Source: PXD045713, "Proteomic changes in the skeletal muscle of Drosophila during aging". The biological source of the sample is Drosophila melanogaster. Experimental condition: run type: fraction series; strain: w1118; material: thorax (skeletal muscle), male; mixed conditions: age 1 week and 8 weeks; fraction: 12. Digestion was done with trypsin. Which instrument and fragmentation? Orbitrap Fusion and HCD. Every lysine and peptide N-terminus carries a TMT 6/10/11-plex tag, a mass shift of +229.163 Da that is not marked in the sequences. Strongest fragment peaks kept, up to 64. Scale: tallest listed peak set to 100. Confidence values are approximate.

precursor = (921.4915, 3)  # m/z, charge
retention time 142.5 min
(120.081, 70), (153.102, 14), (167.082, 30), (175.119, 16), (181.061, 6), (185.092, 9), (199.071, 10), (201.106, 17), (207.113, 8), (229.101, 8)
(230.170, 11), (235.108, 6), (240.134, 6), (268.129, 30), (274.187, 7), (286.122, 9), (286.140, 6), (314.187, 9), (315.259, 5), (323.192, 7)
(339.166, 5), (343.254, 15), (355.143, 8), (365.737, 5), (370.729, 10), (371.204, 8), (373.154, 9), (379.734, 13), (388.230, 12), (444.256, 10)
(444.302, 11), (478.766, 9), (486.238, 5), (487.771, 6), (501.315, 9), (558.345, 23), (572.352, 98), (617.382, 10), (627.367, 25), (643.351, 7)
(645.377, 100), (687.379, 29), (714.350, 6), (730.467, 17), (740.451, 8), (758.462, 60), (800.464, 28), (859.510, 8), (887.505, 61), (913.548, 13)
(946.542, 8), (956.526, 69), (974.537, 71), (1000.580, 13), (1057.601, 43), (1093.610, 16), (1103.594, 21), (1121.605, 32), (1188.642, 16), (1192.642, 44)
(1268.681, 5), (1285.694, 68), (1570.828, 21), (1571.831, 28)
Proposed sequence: LTNSIESFAPSTPMGSLLDALNVR, near certain, 99%
Formula: C118[13C]4H201N30[15N]O39S
Error: +0.1 ppm
Explained intensity: 91%
Backbone bonds with an ion: 21 of 23
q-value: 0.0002
Species: Drosophila melanogaster
Precursor neutral mass: 2761.453 Da
Ion assignments: 120.081 [F immonium], 167.082 [internal-PS-H2O], 175.119 [y1], 185.092 [internal-PS], 201.106 [internal-PM-CO], 207.113 [internal-SF-CO], 229.101 [internal-PM], 230.170 [whole tag], 235.108 [internal-SF], 268.129 [internal-PST-H2O], 274.187 [y2], 286.122 [internal-PMG], 286.140 [internal-PST], 315.259 [a1], 343.254 [b1], 371.204 [y3-NH3], 373.154 [internal-PMGS], 388.230 [y3], 444.302 [b2], 486.238 [internal-PMGSL], 501.315 [y4], 558.345 [b3], 572.352 [y5], 617.382 [a4], 627.367 [b4-H2O], 643.351 [y12++], 645.377 [b4], 687.379 [y6], 730.467 [a5], 740.451 [b5-H2O], 758.462 [b5], 800.464 [y7], 859.510 [a6], 887.505 [b6], 913.548 [y8], 946.542 [a7], 956.526 [b7-H2O], 974.537 [b7], 1000.580 [y9], 1057.601 [y10], 1093.610 [a8], 1103.594 [b8-H2O], 1121.605 [b8], 1188.642 [y11], 1192.642 [b9], 1285.694 [y12], 1570.828 [y15], 1571.831 [y15 iso1]